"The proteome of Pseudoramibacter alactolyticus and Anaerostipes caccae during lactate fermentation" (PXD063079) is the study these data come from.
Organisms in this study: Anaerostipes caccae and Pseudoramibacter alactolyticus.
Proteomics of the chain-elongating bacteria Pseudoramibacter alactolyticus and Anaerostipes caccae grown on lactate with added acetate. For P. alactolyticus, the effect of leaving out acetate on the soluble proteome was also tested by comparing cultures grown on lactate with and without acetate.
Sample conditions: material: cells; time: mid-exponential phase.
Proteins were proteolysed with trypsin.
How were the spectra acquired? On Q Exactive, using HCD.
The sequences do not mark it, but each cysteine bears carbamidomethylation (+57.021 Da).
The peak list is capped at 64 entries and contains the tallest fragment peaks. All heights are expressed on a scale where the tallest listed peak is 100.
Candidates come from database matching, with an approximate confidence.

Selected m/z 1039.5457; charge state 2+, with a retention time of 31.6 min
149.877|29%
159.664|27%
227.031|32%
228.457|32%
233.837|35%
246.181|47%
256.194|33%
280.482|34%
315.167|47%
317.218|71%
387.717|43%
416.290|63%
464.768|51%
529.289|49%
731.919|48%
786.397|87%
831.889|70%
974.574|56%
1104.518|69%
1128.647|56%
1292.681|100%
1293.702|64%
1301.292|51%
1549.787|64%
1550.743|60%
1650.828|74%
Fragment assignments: y(2) +VK = 246.18, y(3) +A = 317.22, y(4) +V = 416.29, y(9) = 974.57, y(13) = 1292.68, y(15) +QE = 1549.79, y(16) +T = 1650.83, b(3) +KDA = 315.17, b(5) +LT = 529.29, b(7) +QE = 786.40, b(11) = 1104.52, b(16)++ = 831.89
Best candidate: KDALTQEGSSSPYANIVAVK (confidence 0.90)
Modified residues: none; Chemical formula: C90H148N24O32; Monoisotopic mass: 2077.0691 Da; Mass error: +3.7 ppm; Bond coverage: 8 of 19; Organism: Pseudoramibacter alactolyticus; Order taken from the database: K1-A3, Q6-E7, G8-S11, P12-I16, V19-K20